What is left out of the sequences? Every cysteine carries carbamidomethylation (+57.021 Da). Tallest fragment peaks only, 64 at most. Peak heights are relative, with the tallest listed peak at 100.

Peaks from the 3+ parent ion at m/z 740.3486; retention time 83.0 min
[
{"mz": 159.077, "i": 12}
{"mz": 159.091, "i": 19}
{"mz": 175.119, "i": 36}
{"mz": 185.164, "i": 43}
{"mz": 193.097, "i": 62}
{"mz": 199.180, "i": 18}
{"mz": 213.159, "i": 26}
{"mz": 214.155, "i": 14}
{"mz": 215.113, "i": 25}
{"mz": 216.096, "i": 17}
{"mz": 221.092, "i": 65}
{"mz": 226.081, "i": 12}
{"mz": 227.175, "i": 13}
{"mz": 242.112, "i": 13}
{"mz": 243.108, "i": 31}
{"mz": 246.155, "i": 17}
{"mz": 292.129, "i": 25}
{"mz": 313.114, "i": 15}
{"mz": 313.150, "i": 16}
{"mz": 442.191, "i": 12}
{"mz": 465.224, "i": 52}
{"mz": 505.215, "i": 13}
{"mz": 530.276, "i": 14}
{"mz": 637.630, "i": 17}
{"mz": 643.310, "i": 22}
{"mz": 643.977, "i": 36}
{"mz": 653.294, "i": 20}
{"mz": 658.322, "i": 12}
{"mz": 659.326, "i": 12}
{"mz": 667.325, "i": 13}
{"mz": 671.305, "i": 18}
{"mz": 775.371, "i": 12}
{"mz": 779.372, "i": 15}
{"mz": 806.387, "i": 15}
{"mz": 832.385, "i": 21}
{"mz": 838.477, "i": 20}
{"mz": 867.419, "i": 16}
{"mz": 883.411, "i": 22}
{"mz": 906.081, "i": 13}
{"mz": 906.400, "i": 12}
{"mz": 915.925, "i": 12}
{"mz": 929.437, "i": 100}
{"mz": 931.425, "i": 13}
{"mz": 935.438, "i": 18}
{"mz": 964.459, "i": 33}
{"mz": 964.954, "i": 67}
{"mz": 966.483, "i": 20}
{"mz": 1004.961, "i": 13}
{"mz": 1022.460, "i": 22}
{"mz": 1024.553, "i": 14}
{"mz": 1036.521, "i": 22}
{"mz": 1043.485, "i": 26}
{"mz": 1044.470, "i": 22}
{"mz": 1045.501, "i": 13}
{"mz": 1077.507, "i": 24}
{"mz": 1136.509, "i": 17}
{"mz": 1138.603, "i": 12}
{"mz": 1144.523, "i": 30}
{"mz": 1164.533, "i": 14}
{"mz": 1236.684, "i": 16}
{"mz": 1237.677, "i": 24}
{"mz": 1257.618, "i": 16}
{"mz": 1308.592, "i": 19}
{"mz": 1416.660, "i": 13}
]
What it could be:
1) GYAPGSAEASALTNPGNYHWR (almost certain)
Mods: none; Mass error: +2.2 ppm; Matched intensity: 45%; Measured neutral mass: 2218.024 Da; Order not shown by the fragments: G1-Y2, G5-A11, N17-W20
Fragment ions:
[
{"mz": 159.077, "i": 12} [none]
{"mz": 159.091, "i": 19} [W immonium]
{"mz": 175.119, "i": 36} [y1]
{"mz": 185.164, "i": 43} [none]
{"mz": 193.097, "i": 62} [a2]
{"mz": 199.180, "i": 18} [none]
{"mz": 213.159, "i": 26} [none]
{"mz": 214.155, "i": 14} [none]
{"mz": 215.113, "i": 25} [none]
{"mz": 216.096, "i": 17} [int. GSA]
{"mz": 221.092, "i": 65} [b2]
{"mz": 226.081, "i": 12} [none]
{"mz": 227.175, "i": 13} [none]
{"mz": 242.112, "i": 13} [int. PGS]
{"mz": 243.108, "i": 31} [none]
{"mz": 246.155, "i": 17} [none]
{"mz": 292.129, "i": 25} [b3]
{"mz": 313.114, "i": 15} [none]
{"mz": 313.150, "i": 16} [int. TNP]
{"mz": 442.191, "i": 12} [int. PGSAE]
{"mz": 465.224, "i": 52} [y7^2]
{"mz": 505.215, "i": 13} [none]
{"mz": 530.276, "i": 14} [none]
{"mz": 637.630, "i": 17} [none]
{"mz": 643.310, "i": 22} [y4-18]
{"mz": 643.977, "i": 36} [none]
{"mz": 653.294, "i": 20} [none]
{"mz": 658.322, "i": 12} [none]
{"mz": 659.326, "i": 12} [none]
{"mz": 667.325, "i": 13} [none]
{"mz": 671.305, "i": 18} [none]
{"mz": 775.371, "i": 12} [y5]
{"mz": 779.372, "i": 15} [none]
{"mz": 806.387, "i": 15} [none]
{"mz": 832.385, "i": 21} [y6]
{"mz": 838.477, "i": 20} [none]
{"mz": 867.419, "i": 16} [none]
{"mz": 883.411, "i": 22} [none]
{"mz": 906.081, "i": 13} [none]
{"mz": 906.400, "i": 12} [none]
{"mz": 915.925, "i": 12} [y17^2]
{"mz": 929.437, "i": 100} [y7]
{"mz": 931.425, "i": 13} [none]
{"mz": 935.438, "i": 18} [none]
{"mz": 964.459, "i": 33} [y18^2]
{"mz": 964.954, "i": 67} [y18^2 iso1]
{"mz": 966.483, "i": 20} [none]
{"mz": 1004.961, "i": 13} [none]
{"mz": 1022.460, "i": 22} [none]
{"mz": 1024.553, "i": 14} [none]
{"mz": 1036.521, "i": 22} [none]
{"mz": 1043.485, "i": 26} [y8]
{"mz": 1044.470, "i": 22} [none]
{"mz": 1045.501, "i": 13} [none]
{"mz": 1077.507, "i": 24} [none]
{"mz": 1136.509, "i": 17} [none]
{"mz": 1138.603, "i": 12} [none]
{"mz": 1144.523, "i": 30} [y9]
{"mz": 1164.533, "i": 14} [none]
{"mz": 1236.684, "i": 16} [none]
{"mz": 1237.677, "i": 24} [none]
{"mz": 1257.618, "i": 16} [y10]
{"mz": 1308.592, "i": 19} [none]
{"mz": 1416.660, "i": 13} [none]
]
Further peaks fit a co-eluting peptide: IVNQLTNEATNSEFEFHAR (3+, m/z 740.69): b2 213.159, y2 246.155, y5 659.326, y7 935.438, y9 1136.509, y11 1308.592

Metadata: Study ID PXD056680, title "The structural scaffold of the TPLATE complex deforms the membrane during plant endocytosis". The sample was taken from Arabidopsis thaliana. The protease used was trypsin.